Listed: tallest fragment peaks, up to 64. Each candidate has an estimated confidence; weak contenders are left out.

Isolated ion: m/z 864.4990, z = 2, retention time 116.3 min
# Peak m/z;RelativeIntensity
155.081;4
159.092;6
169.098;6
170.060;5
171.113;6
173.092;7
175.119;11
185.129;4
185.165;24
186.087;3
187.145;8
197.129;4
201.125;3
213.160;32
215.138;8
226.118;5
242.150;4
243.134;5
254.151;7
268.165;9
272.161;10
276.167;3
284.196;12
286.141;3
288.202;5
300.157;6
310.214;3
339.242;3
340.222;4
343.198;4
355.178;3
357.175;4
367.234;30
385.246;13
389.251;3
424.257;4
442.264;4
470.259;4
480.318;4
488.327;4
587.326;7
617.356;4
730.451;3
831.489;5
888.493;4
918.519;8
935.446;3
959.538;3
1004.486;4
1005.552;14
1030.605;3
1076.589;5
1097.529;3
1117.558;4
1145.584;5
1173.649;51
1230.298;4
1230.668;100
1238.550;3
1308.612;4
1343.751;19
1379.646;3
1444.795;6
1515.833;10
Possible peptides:
* IVATIGPASSTLEVLTR (0.99)
Modifications: none; Elemental formula: C76H134N20O25; Theoretical neutral mass: 1726.9829 Da; Error: +0.3 ppm; Explained intensity: 80%; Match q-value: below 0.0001; Source protein: Pyruvate kinase (pykA1, Q1LR38); Position in protein: 7-23; Protein's organism: Cupriavidus metallidurans; Order taken from the database: I1-V2
Peak annotations: 1230.668 [y12+], 1173.649 [y11+], 213.160 [b2+], 367.234 [b4-H2O+], 185.165 [a2+], 1343.751 [y13+], 1005.552 [y9+], 385.246 [b4+], 284.196 [b3+], 175.119 [y1+], 272.161 [VAT internal], 1515.833 [y15+], 268.165 [IGP internal], 918.519 [y8+], 187.145 [TI-CO internal], 215.138 [TI internal], 173.092 [AT internal], 254.151 [VAT-H2O internal], 587.326 [y11++], 1444.795 [y14+], 169.098 [PA internal], 171.113 [VA internal], 831.489 [y7+], 226.118 [GPA internal], 1076.589 [y10+], 243.134 [LE internal], 617.356 [y5+], 343.198 [ATIG internal], 480.318 [b5-H2O+], 155.081 [GP internal], 197.129 [TI-H2O internal], 488.327 [y4+], 730.451 [y6+], 389.251 [y3+], 276.167 [y2+]

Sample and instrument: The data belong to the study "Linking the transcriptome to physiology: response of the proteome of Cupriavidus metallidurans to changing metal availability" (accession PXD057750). Organism(s): Cupriavidus metallidurans CH34. The sample: medium: Tris-buffered mineral salt medium with sodium gluconate. Digestion enzyme: trypsin. Fragment spectra were generated by HCD and measured on Orbitrap Exploris 480.